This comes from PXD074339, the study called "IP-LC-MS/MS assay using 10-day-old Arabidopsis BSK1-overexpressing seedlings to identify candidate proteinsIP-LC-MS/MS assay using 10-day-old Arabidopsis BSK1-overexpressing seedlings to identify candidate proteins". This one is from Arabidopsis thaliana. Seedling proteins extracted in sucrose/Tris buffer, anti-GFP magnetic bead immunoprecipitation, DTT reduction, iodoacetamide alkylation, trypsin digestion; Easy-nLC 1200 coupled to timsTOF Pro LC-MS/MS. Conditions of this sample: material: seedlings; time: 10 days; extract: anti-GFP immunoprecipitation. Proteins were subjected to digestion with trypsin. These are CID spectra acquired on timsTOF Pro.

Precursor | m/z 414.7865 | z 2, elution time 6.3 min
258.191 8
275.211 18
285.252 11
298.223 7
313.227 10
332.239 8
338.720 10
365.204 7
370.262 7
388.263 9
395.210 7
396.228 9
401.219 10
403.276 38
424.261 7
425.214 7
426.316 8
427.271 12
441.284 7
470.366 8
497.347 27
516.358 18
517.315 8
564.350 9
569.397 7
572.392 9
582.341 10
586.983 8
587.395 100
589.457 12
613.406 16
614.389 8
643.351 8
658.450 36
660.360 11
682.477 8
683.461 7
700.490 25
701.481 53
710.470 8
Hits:
1. KIAIAGKK: 0.98
Modified residues: none | Formula: C38H73N11O9 | Monoisotopic mass: 827.5593 Da | Error: -1.0 ppm | Matched intensity: 39% | Bond coverage: 6 of 7 | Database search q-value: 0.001 | Protein match: Small ribosomal subunit protein uS13c (RPS13, P42732) | Residues: 158-165 | Residues whose order the peaks leave open: K1-I2
Peaks accounted for:
y(2) 275.211
b(3) 313.227
y(4) 403.276
b(4) 426.316
b(5) 497.347
y(5) 516.358
y(6) 587.395
b(7) 682.477
y(7)-NH3 683.461